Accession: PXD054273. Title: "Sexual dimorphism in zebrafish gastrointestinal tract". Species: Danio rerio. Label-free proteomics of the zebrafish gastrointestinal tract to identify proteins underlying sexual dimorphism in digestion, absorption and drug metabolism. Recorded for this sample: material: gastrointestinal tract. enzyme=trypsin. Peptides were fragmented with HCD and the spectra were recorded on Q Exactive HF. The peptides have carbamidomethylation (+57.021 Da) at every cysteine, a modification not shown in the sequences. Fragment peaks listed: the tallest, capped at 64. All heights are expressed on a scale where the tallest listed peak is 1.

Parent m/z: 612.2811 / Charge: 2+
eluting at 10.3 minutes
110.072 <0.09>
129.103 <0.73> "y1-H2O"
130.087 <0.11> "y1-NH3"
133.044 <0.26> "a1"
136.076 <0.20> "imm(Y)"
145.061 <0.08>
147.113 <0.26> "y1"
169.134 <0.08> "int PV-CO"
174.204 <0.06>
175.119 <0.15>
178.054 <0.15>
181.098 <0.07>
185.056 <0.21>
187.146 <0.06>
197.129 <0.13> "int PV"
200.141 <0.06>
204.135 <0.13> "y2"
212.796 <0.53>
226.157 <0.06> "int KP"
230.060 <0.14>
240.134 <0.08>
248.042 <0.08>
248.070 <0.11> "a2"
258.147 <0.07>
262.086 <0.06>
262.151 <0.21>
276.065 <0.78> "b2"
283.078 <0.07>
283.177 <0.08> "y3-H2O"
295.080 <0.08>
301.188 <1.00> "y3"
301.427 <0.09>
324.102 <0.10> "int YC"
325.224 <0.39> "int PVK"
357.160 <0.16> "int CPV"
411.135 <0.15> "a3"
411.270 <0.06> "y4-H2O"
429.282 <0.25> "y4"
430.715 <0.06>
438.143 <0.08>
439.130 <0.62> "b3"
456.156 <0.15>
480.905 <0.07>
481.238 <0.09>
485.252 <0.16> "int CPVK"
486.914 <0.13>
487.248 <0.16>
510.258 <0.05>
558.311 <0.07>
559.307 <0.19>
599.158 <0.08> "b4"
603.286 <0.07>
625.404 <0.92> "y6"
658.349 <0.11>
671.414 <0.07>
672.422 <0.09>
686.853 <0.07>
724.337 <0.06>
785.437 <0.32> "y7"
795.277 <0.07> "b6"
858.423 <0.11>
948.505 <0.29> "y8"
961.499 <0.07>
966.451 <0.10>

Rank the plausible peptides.
CDYCPVKPGK
Est. probability: 99%
Alternative assignments: none close

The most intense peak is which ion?
The m/z 301.188 peak is y3, meaning the last 3 residues (PGK), charge 1+.

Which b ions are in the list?
b2, b3, b4 and b6.

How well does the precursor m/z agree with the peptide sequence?
With a calculated m/z of 612.2810, the error comes to +0.1 ppm.